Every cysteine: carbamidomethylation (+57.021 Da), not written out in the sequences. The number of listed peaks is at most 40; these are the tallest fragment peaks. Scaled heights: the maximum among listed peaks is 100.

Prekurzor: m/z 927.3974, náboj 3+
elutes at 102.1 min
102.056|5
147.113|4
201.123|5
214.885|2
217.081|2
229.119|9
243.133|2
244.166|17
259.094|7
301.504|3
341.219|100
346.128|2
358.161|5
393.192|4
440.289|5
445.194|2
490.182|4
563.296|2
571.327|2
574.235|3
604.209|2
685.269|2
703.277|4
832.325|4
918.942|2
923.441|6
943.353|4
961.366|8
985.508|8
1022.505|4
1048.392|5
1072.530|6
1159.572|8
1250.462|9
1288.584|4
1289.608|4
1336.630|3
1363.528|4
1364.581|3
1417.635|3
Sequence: VEESEEEESSDLEESSGEEVMVPPK
Match confidence: very high
Mods: none
Elemental formula: C113H178N26O53S
Calculated monoisotopic mass: 2779.1753 Da
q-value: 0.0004
Taxon: Gallus gallus
Observed mass: 2779.170 Da
Order taken from the database: V1-E2, S10-D11, G17-V20
Identified fragments:
102.056|5 [immonium E]
147.113|4 [y1]
201.123|5 [a2]
214.885|2 [none]
217.081|2 [internal-ES]
229.119|9 [b2]
243.133|2 [internal-LE]
244.166|17 [y2]
259.094|7 [internal-EE]
301.504|3 [none]
341.219|100 [y3]
346.128|2 [internal-EES]
358.161|5 [b3]
393.192|4 [none]
440.289|5 [y4]
445.194|2 [b4]
490.182|4 [none]
563.296|2 [none]
571.327|2 [y5]
574.235|3 [b5]
604.209|2 [none]
685.269|2 [b6-H2O]
703.277|4 [b6]
832.325|4 [b7]
918.942|2 [none]
923.441|6 [none]
943.353|4 [b8-H2O]
961.366|8 [b8]
985.508|8 [y9]
1022.505|4 [none]
1048.392|5 [b9]
1072.530|6 [y10]
1159.572|8 [y11]
1250.462|9 [b11]
1288.584|4 [none]
1289.608|4 [none]
1336.630|3 [none]
1363.528|4 [b12]
1364.581|3 [none]
1417.635|3 [y13]

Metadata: The protease used was trypsin. Instrument: Q Exactive; fragmentation: HCD.